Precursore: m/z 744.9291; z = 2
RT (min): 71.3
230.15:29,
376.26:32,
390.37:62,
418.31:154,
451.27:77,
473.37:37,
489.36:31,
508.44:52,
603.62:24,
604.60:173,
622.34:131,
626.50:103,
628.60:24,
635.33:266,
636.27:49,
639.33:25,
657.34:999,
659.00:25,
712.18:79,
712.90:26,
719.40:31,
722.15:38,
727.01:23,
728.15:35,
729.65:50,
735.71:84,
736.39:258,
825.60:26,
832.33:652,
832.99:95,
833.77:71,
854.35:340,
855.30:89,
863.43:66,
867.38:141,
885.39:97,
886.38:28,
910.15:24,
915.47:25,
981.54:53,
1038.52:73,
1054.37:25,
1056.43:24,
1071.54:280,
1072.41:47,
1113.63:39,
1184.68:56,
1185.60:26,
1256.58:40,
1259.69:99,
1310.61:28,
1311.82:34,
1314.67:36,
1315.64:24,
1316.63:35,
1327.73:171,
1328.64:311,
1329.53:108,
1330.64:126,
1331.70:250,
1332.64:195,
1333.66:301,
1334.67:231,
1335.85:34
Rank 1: (+304.21)-IGFMNNGK(+304.21) 99%
Chemical formula: C54[13C]14H111N13[15N]4O17S; Intensity explained: 20%; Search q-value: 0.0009; Protein's organism: Mus musculus
Fragment annotation:
- a1, 390.37
- b1, 418.31
- y1, 451.27
- y2, 508.44
- y3 or b3, 622.34
- y4-NH3, 719.40
- prec-H2O^2, 735.71
- y4, 736.39
- y5 or b5, 867.38
- b6, 981.54
- b7, 1038.52
- y7, 1071.54
- y7 isotope, 1072.41

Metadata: Source species: Mus musculus. The proteins were cleaved with trypsin. Run on Orbitrap Eclipse, fragmented with CID. The fragment scans are low resolution (about ±0.5 m/z).